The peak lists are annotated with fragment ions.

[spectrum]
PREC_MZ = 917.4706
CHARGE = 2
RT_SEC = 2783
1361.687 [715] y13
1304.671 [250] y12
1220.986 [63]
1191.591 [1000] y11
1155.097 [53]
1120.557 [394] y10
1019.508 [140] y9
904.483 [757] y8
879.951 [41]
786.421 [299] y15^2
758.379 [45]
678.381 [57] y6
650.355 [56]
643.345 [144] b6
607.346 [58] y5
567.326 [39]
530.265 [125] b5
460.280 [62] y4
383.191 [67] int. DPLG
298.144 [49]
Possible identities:
1. FDPLGLATDPEAFAELK [0.99]
Monoisotopic mass: 1832.9196 Da; Mass error: +3.8 ppm; Bond coverage: 10 of 16; Observed mass: 1832.927 Da; Peptide ends: one end was not made by the enzyme; Order not fixed by the main ion series: F1-D2, P3-L4, P10-E11, A14-K17

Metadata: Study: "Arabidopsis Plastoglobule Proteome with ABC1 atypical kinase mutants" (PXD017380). Sample organism: Arabidopsis thaliana. Proteolysis was carried out with trypsin. Mass spectrometer: Q Exactive.